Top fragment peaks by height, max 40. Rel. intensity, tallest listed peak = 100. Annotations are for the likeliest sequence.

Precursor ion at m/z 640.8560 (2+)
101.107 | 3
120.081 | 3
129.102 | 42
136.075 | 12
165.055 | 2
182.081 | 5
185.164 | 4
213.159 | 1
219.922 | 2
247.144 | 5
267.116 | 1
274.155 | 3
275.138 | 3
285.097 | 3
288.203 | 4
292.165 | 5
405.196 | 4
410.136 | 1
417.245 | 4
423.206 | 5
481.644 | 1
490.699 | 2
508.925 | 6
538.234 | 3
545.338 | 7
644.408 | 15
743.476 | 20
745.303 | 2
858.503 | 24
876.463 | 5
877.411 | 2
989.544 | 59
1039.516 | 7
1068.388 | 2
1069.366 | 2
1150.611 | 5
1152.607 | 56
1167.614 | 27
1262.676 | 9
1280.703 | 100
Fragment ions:
101.107,a1
136.075,imm Y
274.155,b2-H2O
275.138,b2-NH3
288.203,y2
292.165,b2
405.196,b3-H2O
410.136,int. YMD
417.245,y3
423.206,b3
538.234,b4
545.338,y4
644.408,y5
743.476,y6
858.503,y7
989.544,y8
1152.607,y9
1280.703,precursor
Candidate: KYMDVVKERI
Probability correct: 99%
Mods: none
Mass error: +1.3 ppm
Matched intensity: 70%
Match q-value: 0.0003
Protein's organism: Homo sapiens
Observed mass: 1279.697 Da
Order not fixed by the main ion series: R9-I10

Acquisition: The analysed material came from Homo sapiens. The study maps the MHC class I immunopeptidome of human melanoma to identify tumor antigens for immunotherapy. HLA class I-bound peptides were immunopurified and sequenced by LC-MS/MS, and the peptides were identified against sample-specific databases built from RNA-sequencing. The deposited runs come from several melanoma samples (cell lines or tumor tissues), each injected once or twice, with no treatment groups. Conditions of this sample: extract: MHC class I immunoprecipitated peptides. The spectra come from peptides that were not subjected to protease digestion. Which instrument? orbitrap.